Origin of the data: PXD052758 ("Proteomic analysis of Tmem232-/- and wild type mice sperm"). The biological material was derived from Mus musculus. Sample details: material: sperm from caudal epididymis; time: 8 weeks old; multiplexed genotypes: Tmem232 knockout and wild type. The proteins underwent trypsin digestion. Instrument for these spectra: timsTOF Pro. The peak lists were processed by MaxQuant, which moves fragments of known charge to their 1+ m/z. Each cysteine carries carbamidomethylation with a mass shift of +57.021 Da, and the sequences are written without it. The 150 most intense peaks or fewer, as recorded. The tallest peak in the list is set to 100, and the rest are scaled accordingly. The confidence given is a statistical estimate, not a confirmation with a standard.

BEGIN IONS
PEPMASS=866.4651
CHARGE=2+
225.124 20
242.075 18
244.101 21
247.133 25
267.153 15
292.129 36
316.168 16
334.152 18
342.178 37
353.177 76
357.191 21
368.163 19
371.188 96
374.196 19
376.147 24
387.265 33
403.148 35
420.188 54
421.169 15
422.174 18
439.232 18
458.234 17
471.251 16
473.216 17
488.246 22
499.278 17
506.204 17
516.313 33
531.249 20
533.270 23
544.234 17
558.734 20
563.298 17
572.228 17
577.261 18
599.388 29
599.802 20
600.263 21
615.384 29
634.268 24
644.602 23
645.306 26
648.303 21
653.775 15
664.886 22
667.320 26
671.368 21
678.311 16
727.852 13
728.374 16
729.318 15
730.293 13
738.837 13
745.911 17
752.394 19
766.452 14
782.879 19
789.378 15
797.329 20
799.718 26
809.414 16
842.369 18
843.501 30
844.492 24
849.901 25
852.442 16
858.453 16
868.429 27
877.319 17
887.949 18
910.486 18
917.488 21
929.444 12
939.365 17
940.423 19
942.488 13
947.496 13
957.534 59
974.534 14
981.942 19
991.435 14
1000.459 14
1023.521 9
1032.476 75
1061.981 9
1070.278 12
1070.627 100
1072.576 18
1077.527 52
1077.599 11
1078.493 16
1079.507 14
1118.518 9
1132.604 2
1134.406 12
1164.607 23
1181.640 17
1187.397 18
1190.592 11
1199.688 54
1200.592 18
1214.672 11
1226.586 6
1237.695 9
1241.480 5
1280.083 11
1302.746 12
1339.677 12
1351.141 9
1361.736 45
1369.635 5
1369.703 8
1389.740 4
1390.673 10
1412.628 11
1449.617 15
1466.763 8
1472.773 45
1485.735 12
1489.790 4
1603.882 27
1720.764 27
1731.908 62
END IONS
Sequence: ELQYQLNDIVELVR
Posterior probability: 0.99
Chemical formula: C77H126N20O25
Theoretical neutral mass: 1730.9203 Da
Bonds covered: 8 of 13
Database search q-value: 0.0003
Protein: Dynein axonemal heavy chain 12 (Dnah12, Q3V0Q1)
Residues: 1135-1148
Residues the ladder does not order: E1-L2, Y4-Q5, D8-I9, L12-R14
Peak assignments: {"387.265": "y3", "516.313": "y4", "615.384": "y5", "843.501": "y7", "957.534": "y8", "1070.627": "y9", "1361.736": "y11", "1489.790": "y12", "371.188": "b3", "499.278": "y4-NH3", "1181.640": "y10-NH3", "1472.773": "y12-NH3", "225.124": "b2-H2O", "353.177": "b3-H2O", "420.188": "QYQ internal", "533.270": "LQYQ internal"}